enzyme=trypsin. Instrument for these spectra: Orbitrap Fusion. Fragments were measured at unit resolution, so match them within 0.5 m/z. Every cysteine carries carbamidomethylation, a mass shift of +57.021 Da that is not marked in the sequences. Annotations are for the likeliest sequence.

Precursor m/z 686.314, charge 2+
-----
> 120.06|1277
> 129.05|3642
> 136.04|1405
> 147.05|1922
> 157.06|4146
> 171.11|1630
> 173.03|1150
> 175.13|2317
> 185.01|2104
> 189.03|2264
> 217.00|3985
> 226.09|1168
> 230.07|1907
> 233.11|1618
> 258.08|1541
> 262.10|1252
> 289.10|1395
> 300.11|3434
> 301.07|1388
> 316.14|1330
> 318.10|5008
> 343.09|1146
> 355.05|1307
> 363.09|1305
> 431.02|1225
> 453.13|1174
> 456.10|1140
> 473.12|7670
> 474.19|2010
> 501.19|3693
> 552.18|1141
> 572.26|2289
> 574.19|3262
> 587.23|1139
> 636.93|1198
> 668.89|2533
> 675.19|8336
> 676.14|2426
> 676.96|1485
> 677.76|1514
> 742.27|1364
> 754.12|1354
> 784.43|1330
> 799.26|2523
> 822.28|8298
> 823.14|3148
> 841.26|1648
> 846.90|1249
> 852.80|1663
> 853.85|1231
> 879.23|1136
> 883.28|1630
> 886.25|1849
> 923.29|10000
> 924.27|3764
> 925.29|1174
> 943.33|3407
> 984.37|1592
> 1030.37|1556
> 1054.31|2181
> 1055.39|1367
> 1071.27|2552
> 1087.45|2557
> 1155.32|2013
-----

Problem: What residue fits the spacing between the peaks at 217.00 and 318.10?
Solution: The difference is 101.10, which corresponds to threonine (T), residue mass 101.05.

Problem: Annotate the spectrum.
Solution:
120.06: imm F
157.06: y1-H2O
175.13: y1
189.03: a2
217.00: b2
289.10: y2
318.10: b3
431.02: b4-H2O
456.10: y4-NH3
473.12: y4
474.19: y4 iso1
574.19: y5
675.19: y6
676.14: y6 iso1
822.28: y7
823.14: y7 iso1
923.29: y8
924.27: y8 iso1
1054.31: y9
1055.39: y9 iso1
1155.32: y10

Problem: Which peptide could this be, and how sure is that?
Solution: SETMTFTTPSNR (99%)

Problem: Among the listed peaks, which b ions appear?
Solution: b2 and b3.

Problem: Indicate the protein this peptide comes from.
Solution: Replication factor C subunit 3 (RfC38, Q7KLW6, Drosophila melanogaster), residues 108 to 119.